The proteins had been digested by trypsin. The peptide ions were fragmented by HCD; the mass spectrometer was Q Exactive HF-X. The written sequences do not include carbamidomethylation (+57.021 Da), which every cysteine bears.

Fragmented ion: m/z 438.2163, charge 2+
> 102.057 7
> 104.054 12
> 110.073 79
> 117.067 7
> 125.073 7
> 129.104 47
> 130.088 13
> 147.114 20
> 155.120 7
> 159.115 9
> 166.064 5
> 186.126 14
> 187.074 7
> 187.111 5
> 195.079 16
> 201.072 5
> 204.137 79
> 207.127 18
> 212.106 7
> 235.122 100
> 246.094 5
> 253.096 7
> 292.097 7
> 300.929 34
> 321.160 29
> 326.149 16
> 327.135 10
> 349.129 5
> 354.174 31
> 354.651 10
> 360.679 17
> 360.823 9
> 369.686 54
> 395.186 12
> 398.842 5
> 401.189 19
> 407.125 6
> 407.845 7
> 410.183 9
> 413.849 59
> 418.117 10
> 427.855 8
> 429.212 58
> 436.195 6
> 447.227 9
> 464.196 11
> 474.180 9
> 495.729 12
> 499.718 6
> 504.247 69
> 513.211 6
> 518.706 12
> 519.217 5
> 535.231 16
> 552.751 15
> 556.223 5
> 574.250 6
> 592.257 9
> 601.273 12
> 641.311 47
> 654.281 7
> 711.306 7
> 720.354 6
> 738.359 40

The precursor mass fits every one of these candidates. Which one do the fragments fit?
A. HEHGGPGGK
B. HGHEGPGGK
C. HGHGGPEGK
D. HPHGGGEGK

Choice D (HPHGGGEGK).

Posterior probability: 99%
Peaks accounted for: 147.11 = y1, 204.14 = y2, 447.23 = y5, 504.25 = y6, 641.31 = y7, 321.16 = y7 2+, 738.36 = y8, 369.69 = y8 2+, 235.12 = b2, 129.10 = y1-H2O, 130.09 = y1-NH3, 186.13 = y2-H2O, 187.11 = y2-NH3, 720.35 = y8-H2O, 360.68 = y8-H2O 2+, 354.17 = b3-H2O, 654.28 = b7-H2O, 711.31 = b8-H2O, 207.13 = a2, 429.21 = precursor-H2O 2+, 187.07 = internal-GE, 535.23 = internal-PHGGGE, 102.06 = imm(E), 110.07 = imm(H)